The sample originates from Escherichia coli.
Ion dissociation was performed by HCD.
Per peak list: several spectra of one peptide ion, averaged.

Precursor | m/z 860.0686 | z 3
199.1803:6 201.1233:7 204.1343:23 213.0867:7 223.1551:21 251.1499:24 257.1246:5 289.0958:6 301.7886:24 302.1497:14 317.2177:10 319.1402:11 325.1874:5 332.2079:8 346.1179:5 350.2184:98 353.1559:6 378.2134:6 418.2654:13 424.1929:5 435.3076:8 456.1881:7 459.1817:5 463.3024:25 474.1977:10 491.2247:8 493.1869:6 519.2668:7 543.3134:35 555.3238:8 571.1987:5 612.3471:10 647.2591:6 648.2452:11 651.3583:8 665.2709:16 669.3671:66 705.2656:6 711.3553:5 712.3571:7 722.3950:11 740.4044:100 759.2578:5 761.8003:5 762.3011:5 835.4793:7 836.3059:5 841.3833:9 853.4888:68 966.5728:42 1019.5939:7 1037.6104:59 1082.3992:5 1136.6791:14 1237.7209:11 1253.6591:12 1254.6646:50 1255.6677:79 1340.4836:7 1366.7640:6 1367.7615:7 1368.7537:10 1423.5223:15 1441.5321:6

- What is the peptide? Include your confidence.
  1) ATFGNM[+43.9898]GMNDEETVALIAGGHTLGK, firm, 99%

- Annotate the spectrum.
  201.12: y(4)-NH3^2
204.13: y(2)
302.15: b(3)-H2O
317.22: y(3)
319.14: FGN internal
353.16: GGHT internal
418.27: y(4)
474.20: b(5)-NH3
491.22: b(5)
555.32: y(5)
612.35: y(6)
648.25: b(6)-H2O
651.36: y(7)-H2O
669.37: y(7)
705.27: b(7)-H2O
722.40: y(8)-H2O
740.40: y(8)
835.48: y(9)-H2O
836.31: b(8)-H2O
853.49: y(9)
966.57: y(10)
1019.59: y(11)-H2O
1037.61: y(11)
1136.68: y(12)
1237.72: y(13)
1366.76: y(14)
1367.76: y(14) iso1
1368.75: y(14) iso2

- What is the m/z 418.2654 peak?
  Identity of m/z 418.2654: y(4) - the last 4 residues (TLGK), charge 1+.

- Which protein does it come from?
  Catalase-peroxidase (katG, P13029), residues 247 to 271.

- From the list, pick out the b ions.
  b5.

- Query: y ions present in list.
  y2, y3, y4, y5, y6, y7, y8, y9, y10, y11, y12, y13 and y14.